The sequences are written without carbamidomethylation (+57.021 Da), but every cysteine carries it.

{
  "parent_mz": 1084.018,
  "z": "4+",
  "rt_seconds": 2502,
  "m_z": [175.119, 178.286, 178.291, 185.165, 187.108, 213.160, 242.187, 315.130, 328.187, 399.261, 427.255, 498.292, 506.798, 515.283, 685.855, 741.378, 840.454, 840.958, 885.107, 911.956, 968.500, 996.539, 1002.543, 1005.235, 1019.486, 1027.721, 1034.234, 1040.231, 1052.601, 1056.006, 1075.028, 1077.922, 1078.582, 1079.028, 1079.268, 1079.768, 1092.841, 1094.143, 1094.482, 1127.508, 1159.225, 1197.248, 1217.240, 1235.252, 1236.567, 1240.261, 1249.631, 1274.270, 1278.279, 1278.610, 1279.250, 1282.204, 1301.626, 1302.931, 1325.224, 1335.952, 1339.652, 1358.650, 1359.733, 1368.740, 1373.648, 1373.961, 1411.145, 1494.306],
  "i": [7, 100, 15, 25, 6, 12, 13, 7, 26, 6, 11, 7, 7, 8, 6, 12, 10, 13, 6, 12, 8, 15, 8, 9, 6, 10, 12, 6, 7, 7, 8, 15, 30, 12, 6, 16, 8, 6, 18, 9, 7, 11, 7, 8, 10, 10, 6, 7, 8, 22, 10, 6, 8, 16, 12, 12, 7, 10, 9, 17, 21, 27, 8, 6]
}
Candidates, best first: {"LVDVAQDLVVTEDDCGTHEGIMMTPVIEGGDVKEPLRDR plus an aluminium ion in place of three protons (+23.958 Da), site not determined": 0.40}
Neutral mass: 4332.043 Da
Assignments: y1 +R 175.12, y8^2 506.80, y12^2 685.86, y15^2 +PVI 840.45, y25^2 1411.15, y29^3 1094.48, y30^3 +V 1127.51, y33^3 +DLV 1236.57, y34^3 +Q 1279.25, y35^3 +A 1302.93, y36^3 +V 1335.95, b2 +LV 213.16, b3 +D 328.19, b4 +V 427.26, b5 +A 498.29, b7 +QD 741.38, b10 +LVV 1052.60, a2 185.17, a4 399.26, p-NH3^4 1079.77, int AQD 315.13, y15^2 M+1 840.96

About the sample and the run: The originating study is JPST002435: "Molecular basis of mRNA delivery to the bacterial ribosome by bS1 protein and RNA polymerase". The sample analysed here came from Escherichia coli. Sample details: fraction: peptide SEC fraction 5. The proteins underwent trypsin digestion. Spectra from Orbitrap Fusion Lumos, fragmentation method HCD.